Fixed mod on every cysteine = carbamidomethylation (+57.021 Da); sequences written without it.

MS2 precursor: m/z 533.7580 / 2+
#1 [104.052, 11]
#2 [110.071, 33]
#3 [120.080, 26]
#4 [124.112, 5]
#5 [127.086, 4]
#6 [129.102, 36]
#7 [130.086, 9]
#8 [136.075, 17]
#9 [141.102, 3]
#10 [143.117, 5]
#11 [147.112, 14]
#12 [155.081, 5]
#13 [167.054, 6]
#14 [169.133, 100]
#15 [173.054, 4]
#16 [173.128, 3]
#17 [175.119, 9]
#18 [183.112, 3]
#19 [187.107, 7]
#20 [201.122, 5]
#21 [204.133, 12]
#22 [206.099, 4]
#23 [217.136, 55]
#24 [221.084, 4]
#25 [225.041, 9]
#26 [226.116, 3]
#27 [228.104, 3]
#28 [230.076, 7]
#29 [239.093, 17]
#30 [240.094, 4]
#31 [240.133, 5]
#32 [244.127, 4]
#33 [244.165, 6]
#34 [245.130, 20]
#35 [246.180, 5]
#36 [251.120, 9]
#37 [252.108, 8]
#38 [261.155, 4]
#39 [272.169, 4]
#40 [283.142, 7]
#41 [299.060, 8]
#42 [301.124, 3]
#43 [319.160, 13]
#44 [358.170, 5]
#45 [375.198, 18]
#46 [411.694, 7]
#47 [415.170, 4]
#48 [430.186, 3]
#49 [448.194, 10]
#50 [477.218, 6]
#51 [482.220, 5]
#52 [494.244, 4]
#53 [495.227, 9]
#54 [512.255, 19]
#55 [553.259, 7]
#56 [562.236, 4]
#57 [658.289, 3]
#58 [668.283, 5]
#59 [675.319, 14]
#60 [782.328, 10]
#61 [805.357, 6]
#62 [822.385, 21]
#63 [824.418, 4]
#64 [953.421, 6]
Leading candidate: LMFYHNNK
Posterior probability: 0.99
Mods: none; Molecular formula: C49H71N13O12S; Intensity explained: 54%; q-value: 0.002; Residues the ladder does not order: none
Identified fragments: [(147.112, "y1"), (261.155, "y2"), (375.198, "y3"), (512.255, "y4"), (675.319, "y5"), (822.385, "y6"), (411.694, "y6++"), (953.421, "y7"), (477.218, "y7++"), (245.130, "b2"), (129.102, "y1-H2O"), (130.086, "y1-NH3"), (244.127, "y2-NH3"), (358.170, "y3-NH3"), (494.244, "y4-H2O"), (495.227, "y4-NH3"), (658.289, "y5-NH3"), (805.357, "y6-NH3"), (217.136, "a2"), (252.108, "HN internal"), (415.170, "YHN internal"), (448.194, "FYH internal"), (562.236, "FYHN internal"), (104.052, "immonium M"), (110.071, "immonium H"), (120.080, "immonium F"), (136.075, "immonium Y")]

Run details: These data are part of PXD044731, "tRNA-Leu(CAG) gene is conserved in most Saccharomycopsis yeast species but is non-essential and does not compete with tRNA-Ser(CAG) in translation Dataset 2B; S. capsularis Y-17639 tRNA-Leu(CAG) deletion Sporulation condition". The sample was sourced from Saccharomycopsis capsularis. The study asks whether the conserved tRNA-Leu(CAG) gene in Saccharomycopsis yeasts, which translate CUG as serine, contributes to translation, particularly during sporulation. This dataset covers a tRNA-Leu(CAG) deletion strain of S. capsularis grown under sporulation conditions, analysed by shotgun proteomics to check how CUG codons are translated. The sample: strain: NRRL Y-17639; genotype: tRNA-Leu(CAG) deletion; material: cells; treatment: sporulation condition; medium: YM agar; time: 24 days at 25 °C. Protein digestion was performed with trypsin. Instrument = Q Exactive; fragmentation = HCD.